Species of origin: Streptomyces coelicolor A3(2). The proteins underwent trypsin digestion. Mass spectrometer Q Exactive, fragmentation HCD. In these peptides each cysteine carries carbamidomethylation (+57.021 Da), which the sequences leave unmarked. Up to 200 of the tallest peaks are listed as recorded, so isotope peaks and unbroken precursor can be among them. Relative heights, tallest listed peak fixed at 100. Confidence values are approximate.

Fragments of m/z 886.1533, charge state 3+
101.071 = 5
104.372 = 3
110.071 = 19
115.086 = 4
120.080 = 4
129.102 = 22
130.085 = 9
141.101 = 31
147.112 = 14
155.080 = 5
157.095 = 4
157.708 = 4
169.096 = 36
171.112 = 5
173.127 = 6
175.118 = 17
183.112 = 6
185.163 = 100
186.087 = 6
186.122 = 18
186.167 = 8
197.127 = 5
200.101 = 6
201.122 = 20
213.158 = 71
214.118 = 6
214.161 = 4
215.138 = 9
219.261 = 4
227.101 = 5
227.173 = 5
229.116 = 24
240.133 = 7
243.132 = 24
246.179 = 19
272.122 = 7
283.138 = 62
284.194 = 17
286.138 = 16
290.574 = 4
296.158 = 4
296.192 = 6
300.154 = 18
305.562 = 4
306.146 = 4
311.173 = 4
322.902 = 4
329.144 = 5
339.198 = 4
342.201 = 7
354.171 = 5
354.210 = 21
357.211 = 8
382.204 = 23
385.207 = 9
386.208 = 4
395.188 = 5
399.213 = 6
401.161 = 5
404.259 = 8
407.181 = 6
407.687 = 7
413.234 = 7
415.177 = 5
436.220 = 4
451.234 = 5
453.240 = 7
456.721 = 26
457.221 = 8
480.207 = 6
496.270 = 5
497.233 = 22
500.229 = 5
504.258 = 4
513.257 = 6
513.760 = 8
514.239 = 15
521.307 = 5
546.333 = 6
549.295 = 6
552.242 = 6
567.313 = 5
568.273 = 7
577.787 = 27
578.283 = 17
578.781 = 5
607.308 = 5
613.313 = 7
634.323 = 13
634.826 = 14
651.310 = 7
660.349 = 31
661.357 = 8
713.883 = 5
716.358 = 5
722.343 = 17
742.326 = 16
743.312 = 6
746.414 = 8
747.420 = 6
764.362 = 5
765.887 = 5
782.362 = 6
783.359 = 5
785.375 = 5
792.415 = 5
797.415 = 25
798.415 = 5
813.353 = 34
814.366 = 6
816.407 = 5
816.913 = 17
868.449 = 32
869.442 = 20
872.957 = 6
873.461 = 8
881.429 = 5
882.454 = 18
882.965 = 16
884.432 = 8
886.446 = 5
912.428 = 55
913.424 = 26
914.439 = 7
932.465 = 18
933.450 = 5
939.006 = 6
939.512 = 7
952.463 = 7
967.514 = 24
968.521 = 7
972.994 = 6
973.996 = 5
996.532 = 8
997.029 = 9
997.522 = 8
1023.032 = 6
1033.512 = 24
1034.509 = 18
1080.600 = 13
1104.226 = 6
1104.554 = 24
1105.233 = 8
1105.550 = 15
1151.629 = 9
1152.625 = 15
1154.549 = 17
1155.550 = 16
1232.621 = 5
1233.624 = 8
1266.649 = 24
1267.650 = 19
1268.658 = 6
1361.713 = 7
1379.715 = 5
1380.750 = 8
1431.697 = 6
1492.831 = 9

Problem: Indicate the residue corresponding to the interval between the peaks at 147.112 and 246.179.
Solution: The difference is 99.067, which corresponds to valine (V), residue mass 99.068.

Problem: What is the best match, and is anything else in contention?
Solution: VIAPANVDLGDVLIDALVAHGVEEVK
ID confidence: very high, 99%

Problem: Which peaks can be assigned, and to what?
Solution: y1 147.112, y2 246.179, y4 504.258, y6 660.349, y7 797.415, y7 2+ 399.213, y8 868.449, y9 967.514, y10 1080.600, y11 1151.629, y12 1266.649, y14 1492.831, y18 2+ 939.006, y19 2+ 996.532, b2 213.158, b3 284.194, y1-H2O 129.102, y1-NH3 130.085, y3-H2O 357.211, y11-H2O 2+ 567.313, y13-H2O 1361.713, y17-H2O 2+ 873.461, b6-NH3 549.295, a2 185.163, internal-APA 240.133, internal-GDV 272.122, internal-PAN 283.138, internal-DLG 286.138, internal-IDA 300.154, internal-NVD 329.144, internal-LID 342.201, internal-PANV 382.204, internal-VDLG 385.207, internal-DLGD 401.161, internal-LIDA 413.234, internal-GVEE 415.177, internal-PANVD 497.233, immonium H 110.071, a2 13C 186.167, b2 13C 214.161, internal-VDLG 13C 386.208, y6 13C 661.357, y7 13C 798.415, y18 2+ 13C 939.512, y9 13C 968.521, y19 2+ 13C 997.029, y12 13C 1267.650, y12 13C2 1268.658

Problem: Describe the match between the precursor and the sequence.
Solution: That is an error of -3.9 ppm, since the calculated m/z is 886.1567.

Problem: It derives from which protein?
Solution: DNA-directed RNA polymerase subunit beta' (rpoC, Q8CJT1), residues 930 to 955.

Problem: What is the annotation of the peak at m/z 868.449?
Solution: m/z 868.449 is due to y8, that is, the last 8 residues (AHGVEEVK), charge 1+.

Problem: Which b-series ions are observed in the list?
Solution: b2 and b3.